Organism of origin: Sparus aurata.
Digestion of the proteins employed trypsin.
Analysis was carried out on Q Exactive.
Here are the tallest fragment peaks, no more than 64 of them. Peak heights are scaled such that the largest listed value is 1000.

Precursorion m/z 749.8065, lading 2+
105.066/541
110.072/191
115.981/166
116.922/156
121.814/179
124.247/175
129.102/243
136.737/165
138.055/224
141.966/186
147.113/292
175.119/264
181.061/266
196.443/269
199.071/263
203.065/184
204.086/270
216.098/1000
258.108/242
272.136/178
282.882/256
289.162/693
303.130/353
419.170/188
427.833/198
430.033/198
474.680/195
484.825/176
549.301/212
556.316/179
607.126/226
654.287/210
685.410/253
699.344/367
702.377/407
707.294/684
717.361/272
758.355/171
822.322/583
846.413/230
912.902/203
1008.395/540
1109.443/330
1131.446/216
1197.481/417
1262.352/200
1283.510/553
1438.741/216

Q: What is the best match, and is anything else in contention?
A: SQSSTWDSSEDNR [confident, 99%]

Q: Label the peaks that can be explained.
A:
ion	m/z
y1	175.119
b2-NH3	199.071
b2	216.098
y2-NH3	272.136
y2	289.162
b3	303.130
y6	707.294
y7	822.322
y8	1008.395
y9	1109.443
y11	1283.510